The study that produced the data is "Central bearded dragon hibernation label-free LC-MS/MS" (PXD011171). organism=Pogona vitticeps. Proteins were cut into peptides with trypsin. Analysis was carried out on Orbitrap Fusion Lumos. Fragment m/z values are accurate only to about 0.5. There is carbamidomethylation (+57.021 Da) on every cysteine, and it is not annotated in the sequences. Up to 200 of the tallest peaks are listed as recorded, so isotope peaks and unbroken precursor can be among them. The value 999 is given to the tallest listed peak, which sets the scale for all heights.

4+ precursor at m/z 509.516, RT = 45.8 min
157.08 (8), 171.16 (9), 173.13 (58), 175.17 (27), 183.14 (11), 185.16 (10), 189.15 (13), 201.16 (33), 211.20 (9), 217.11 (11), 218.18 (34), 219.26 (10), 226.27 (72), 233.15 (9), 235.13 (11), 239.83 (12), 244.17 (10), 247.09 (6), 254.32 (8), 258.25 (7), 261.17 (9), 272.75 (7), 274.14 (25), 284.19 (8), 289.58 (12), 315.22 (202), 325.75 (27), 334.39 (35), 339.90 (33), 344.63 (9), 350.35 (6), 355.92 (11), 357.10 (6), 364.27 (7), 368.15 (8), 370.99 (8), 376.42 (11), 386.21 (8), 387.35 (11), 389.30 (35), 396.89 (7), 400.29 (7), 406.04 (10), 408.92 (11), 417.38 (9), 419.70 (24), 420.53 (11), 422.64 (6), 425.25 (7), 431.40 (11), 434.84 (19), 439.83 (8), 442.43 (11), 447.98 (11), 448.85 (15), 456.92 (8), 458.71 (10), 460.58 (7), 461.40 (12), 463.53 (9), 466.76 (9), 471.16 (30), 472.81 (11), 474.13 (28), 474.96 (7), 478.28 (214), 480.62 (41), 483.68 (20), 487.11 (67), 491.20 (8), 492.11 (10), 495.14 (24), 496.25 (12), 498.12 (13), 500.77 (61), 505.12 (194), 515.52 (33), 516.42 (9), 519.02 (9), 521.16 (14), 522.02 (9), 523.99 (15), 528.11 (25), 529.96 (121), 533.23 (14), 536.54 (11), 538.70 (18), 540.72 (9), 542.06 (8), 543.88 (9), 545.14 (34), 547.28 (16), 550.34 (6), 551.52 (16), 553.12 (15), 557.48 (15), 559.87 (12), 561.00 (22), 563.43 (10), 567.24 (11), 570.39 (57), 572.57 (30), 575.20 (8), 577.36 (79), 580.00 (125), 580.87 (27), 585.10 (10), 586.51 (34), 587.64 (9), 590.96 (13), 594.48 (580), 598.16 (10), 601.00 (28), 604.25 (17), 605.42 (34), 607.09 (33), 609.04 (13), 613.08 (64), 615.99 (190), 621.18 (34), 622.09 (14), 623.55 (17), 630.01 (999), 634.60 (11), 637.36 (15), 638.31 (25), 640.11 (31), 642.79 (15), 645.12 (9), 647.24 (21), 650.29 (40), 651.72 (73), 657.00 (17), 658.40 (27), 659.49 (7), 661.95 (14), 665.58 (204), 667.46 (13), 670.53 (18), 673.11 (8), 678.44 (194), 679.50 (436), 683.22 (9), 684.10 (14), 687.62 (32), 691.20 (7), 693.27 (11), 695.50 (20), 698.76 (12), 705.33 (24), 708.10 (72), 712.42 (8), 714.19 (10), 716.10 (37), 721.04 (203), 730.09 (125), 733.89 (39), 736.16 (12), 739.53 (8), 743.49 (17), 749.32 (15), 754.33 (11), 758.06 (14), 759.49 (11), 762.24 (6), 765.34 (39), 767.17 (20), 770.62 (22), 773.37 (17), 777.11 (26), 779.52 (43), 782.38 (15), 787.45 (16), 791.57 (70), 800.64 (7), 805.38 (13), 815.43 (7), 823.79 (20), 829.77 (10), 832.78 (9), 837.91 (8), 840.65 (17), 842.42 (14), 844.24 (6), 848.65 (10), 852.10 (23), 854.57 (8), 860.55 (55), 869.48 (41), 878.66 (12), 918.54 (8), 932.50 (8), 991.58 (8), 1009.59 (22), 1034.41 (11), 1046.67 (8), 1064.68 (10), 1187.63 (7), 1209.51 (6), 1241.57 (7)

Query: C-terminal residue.
Alanine, A.

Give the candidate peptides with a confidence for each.
ARMRPPEGYEAVTVYPKA
Certainty: 0.99

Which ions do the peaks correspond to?
201.16 = y2-NH3; 218.18 = y2; 315.22 = y3; 478.28 = y4; 505.12 = p-H2O++++; 529.96 = b9++; 577.36 = y5; 594.48 = b10++; 630.01 = b11++; 678.44 = y6; 679.50 = b12++; 721.04 = b13-H2O++; 730.09 = b13++; 779.52 = b14++

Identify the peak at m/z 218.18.
What appears at m/z 218.18 is y2, namely the last 2 residues (KA), charge 1+.